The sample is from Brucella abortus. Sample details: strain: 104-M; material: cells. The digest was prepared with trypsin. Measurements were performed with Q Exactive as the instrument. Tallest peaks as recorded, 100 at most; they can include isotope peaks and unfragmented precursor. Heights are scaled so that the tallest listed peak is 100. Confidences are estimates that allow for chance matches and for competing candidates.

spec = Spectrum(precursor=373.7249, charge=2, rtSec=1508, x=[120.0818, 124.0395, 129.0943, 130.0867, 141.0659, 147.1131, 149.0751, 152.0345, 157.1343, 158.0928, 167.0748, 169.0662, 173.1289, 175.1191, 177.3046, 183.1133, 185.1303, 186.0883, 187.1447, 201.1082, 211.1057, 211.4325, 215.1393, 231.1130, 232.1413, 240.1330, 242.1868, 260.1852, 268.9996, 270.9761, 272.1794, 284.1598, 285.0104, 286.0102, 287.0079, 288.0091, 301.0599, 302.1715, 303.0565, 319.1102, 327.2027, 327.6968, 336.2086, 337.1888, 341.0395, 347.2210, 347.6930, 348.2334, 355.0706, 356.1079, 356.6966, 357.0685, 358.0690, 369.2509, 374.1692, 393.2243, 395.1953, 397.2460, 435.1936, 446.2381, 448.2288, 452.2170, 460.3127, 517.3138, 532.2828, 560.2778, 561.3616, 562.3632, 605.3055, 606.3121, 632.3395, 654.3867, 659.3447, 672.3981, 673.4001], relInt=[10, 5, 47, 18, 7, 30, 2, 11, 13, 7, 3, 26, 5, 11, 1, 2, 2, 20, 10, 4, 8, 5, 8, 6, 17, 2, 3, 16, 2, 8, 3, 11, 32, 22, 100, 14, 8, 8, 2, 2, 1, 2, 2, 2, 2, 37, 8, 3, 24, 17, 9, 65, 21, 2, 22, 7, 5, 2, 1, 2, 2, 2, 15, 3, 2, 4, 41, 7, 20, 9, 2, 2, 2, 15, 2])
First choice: GQTLSLK
P(correct): 75%
Runners-up: anything else - 25%
Observed mass: 745.435 Da
Peak identities: 130.0867 -> y1-17, 147.1131 -> y1, 158.0928 -> a2, 186.0883 -> b2, 242.1868 -> y2-18, 272.1794 -> y5-18^2, 336.2086 -> y6-18^2, 460.3127 -> y4, 561.3616 -> y5, 562.3632 -> y5 isotope, 672.3981 -> y6-17, 673.4001 -> y6-17 isotope